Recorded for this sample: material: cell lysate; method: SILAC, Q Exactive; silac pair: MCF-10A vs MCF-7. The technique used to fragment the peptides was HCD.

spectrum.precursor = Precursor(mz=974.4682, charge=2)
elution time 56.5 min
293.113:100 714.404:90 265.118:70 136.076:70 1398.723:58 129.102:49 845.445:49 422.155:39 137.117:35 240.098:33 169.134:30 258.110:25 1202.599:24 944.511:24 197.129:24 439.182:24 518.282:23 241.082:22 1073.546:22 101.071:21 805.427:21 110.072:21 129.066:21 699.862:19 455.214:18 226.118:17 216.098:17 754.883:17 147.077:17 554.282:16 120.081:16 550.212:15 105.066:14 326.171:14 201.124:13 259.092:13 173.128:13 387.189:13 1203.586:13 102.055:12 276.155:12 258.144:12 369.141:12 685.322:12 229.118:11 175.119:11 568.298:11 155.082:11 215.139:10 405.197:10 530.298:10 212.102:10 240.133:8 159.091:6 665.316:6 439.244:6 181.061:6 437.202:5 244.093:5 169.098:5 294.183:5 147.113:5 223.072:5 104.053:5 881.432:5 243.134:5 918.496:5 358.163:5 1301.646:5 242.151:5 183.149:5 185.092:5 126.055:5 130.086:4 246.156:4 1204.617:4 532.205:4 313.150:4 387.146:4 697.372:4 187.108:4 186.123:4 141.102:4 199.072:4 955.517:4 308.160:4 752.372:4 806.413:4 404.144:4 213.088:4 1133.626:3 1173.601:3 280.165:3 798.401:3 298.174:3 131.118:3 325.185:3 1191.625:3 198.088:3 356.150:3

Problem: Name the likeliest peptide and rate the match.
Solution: YEEQPVEEVMPVLEEK, probability 0.99

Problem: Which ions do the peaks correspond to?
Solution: 293.113 = b2; 714.404 = y6; 265.118 = a2; 136.076 = imm. Y; 1398.723 = y12; 129.102 = y1-H2O; 845.445 = y7; 422.155 = b3; 240.098 = internal EQ-H2O; 169.134 = internal PV-CO; 258.110 = internal EQ; 1202.599 = y10; 944.511 = y8; 197.129 = internal PV; 518.282 = y4; 241.082 = internal EE-H2O; 1073.546 = y9; 101.071 = imm. Q; 699.862 = y12++; 455.214 = internal PVEE; 226.118 = internal QP; 754.883 = y13-H2O++; 554.282 = internal PVEEV; 550.212 = b4; 326.171 = internal PVE; 201.124 = internal VE-CO; 259.092 = internal EE; 387.189 = y3-H2O; 102.055 = imm. E; 276.155 = y2; 258.144 = y2-H2O; 685.322 = internal PVEEVM; 229.118 = internal VE; 568.298 = internal PVLEE; 215.139 = internal LE-CO; 405.197 = y3; 147.113 = y1; 104.053 = imm. M; 243.134 = internal LE; 358.163 = internal VEE; 130.086 = y1-NH3; 532.205 = b4-H2O; 697.372 = y6-NH3; 308.160 = internal PVE-H2O; 404.144 = b3-H2O; 325.185 = internal QPV

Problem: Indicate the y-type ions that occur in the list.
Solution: y1, y2, y3, y4, y6, y7, y8, y9, y10 and y12.

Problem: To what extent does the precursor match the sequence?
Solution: +1.8 ppm, based on a calculated m/z of 974.4664.

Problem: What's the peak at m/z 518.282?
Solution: The ion y4 gives the peak at m/z 518.282; it corresponds to the last 4 residues (LEEK), charge 1+.